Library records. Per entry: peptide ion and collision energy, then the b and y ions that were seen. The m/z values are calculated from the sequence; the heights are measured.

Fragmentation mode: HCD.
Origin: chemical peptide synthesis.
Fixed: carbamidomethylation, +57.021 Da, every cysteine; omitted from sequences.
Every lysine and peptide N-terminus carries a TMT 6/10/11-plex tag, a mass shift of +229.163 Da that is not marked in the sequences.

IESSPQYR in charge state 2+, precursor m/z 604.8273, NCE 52
175.119 <100> "y(1)";
338.182 <21> "y(2)";
343.254 <63> "b(1)";
472.297 <92> "b(2)";
559.329 <76> "b(3)";
563.294 <21> "y(4)";
646.361 <60> "b(4)";
650.326 <4> "y(5)";
737.358 <12> "y(6)";
866.400 <5> "y(7)";
871.472 <3> "b(6)"

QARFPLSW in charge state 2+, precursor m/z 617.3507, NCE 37
205.097 <74> "y(1)";
292.129 <100> "y(2)";
358.229 <51> "b(1)";
366.721 <26> "b(4)++";
405.213 <3> "y(3)";
415.248 <44> "b(5)++";
429.266 <28> "b(2)";
471.790 <56> "b(6)++";
502.266 <33> "y(4)";
515.306 <74> "b(7)++";
585.367 <28> "b(3)";
649.334 <15> "y(5)";
732.435 <10> "b(4)";
805.436 <10> "y(6)";
829.488 <5> "b(5)";
876.473 <36> "y(7)";
942.572 <15> "b(6)";
1029.604 <10> "b(7)"

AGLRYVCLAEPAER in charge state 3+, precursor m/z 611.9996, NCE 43
175.119 <100> "y(1)";
236.629 <2> "y(4)++";
301.207 <9> "b(1)";
304.162 <5> "y(2)";
314.211 <16> "b(4)++";
358.229 <22> "b(2)";
375.199 <5> "y(3)";
395.742 <3> "b(5)++";
445.276 <6> "b(6)++";
471.313 <17> "b(3)";
472.251 <83> "y(4)";
525.292 <23> "b(7)++";
581.834 <18> "b(8)++";
601.294 <6> "y(5)";
617.352 <19> "b(9)++";
672.331 <18> "y(6)";
681.874 <15> "b(10)++";
730.400 <3> "b(11)++";
785.415 <9> "y(7)";
830.440 <1> "b(13)++";
945.446 <10> "y(8)";
1044.514 <4> "y(9)";
1049.576 <3> "b(7)";
1207.578 <5> "y(10)";
1233.698 <1> "b(9)"